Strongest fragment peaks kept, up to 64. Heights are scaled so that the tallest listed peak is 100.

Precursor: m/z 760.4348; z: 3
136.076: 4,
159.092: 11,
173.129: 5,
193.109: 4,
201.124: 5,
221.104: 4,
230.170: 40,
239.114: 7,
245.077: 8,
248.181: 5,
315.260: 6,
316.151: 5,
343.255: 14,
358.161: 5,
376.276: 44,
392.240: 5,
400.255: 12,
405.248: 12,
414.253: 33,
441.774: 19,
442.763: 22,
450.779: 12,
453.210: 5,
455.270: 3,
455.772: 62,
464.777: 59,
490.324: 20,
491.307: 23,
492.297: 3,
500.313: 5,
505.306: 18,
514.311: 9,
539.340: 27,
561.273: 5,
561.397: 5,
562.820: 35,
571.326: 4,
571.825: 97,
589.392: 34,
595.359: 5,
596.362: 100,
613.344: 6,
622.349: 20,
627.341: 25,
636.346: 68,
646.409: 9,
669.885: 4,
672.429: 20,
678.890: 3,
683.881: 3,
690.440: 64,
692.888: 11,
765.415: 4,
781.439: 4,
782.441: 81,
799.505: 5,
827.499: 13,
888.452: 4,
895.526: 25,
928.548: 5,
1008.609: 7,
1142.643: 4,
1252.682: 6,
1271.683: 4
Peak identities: y_3 = 596.362 | b_8(2+) = 571.825 | y_4 = 782.441 | b_9(2+) = 636.346 | b_4 = 690.440 | b_6-18(2+) = 455.772 | b_6(2+) = 464.777 | y_1 = 376.276 | cleaved tag = 230.170 | b_8-18(2+) = 562.820 | b_3 = 589.392 | b_5(2+) = 414.253 | y_2 = 539.340 | b_9-18(2+) = 627.341 | y_5 = 895.526 | b_2 = 490.324 | b_4-18 = 672.429 | b_7-18(2+) = 505.306 | b_1 = 343.255 | b_5 = 827.499 | b_5-18(2+) = 405.248 | b_10(2+) = 692.888 | imm. W = 159.092 | b_7(2+) = 514.311 | internal-DE = 245.077 | y_6 = 1008.609 | internal-TH = 239.114 | a_1 = 315.260 | y_8 = 1252.682 | internal-VT-28 = 173.129 | a_3 = 561.397 | b_6 = 928.548 | internal-DEL = 358.161 | a_5 = 799.505 | internal-VT = 201.124 | internal-TVD = 316.151 | internal-HTVD = 453.210 | b_9 = 1271.683 | internal-TH-18 = 221.104 | b_8 = 1142.643 | y_4-17 = 765.415 | imm. Y = 136.076 | b_10-18(2+) = 683.881
Assignment: (tmt)-LFVTHTVDELLWGYK(tmt)
P(correct): 99%
PTMs: a TMT 6/10/11-plex tag on the N-terminus and a TMT 6/10/11-plex tag on K15
Theoretical neutral mass: 2278.2767 Da
Precursor error: +2.6 ppm
Explained intensity: 85%
Source protein: Lysosome membrane protein 2 (SCARB2, Q14108)
Location: 167-181
Species: Homo sapiens
Residues whose order the peaks leave open: none

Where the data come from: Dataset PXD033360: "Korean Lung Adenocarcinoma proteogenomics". The specimen is from Homo sapiens. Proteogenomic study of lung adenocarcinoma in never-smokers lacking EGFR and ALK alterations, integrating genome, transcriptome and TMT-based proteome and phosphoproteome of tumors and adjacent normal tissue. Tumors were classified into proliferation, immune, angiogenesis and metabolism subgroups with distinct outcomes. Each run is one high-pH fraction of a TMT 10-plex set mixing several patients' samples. Recorded for this sample: material: lung tissue; clinical group: never-smoker lung adenocarcinoma without EGFR or ALK alteration; extract: tryptic peptides, high-pH reversed-phase fraction, global proteome; fraction: 23. Proteins were subjected to digestion with trypsin. Fragmentation was carried out by HCD, with Q Exactive as the instrument.